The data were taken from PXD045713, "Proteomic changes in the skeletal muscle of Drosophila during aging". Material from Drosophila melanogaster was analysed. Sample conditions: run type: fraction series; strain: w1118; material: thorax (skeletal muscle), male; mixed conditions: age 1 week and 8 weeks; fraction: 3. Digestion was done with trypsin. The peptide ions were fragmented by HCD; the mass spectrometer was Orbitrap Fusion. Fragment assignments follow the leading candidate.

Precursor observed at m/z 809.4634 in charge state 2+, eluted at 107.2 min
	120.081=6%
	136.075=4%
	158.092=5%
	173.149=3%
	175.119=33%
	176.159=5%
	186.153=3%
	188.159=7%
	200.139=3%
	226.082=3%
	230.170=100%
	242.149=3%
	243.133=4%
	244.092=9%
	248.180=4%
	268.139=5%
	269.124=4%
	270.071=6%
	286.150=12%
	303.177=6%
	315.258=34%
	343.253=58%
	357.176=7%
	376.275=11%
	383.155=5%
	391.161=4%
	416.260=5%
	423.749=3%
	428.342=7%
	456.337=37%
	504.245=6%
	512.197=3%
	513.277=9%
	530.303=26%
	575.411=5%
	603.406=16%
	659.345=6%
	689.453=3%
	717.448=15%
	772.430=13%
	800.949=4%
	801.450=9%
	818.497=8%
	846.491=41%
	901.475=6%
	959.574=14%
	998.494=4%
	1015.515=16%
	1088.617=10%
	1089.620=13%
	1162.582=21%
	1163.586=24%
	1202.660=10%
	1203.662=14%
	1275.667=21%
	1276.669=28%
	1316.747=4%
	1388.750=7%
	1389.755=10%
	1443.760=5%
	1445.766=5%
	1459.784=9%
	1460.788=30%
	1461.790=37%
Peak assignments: 175.119: y_1 | 303.177: y_2 | 416.260: y_3 | 530.303: y_4 | 659.345: y_5 | 772.430: y_6 | 901.475: y_7 | 1015.515: y_8 | 1162.582: y_9 | 1275.667: y_10 | 343.253: b_1 | 456.337: b_2 | 603.406: b_3 | 717.448: b_4 | 846.491: b_5 | 959.574: b_6 | 1088.617: b_7 | 1202.660: b_8 | 158.092: y_1-NH3 | 286.150: y_2-NH3 | 513.277: y_4-NH3 | 998.494: y_8-NH3 | 315.258: a_1 | 428.342: a_2 | 575.411: a_3 | 689.453: a_4 | 818.497: a_5 | 800.949: precursor-NH3++ | 226.082: int NE-H2O | 242.149: int IQ | 243.133: int EI | 244.092: int NE | 357.176: int NEI | 391.161: int FNE | 504.245: int LFNE | 120.081: immonium F | 230.170: tag ion | 1089.620: b_7 isotope | 1163.586: y_9 isotope | 1276.669: y_10 isotope
Interpretation: [+229.1629]-LLFNEIENIQR (prob. 99%)
Elemental formula: C70[13C]4H121N18[15N]O21
Mass error: +2.1 ppm
Protein: Armadillo segment polarity protein (arm, P18824)
Protein's organism: Drosophila melanogaster
Stretches of unproven order: none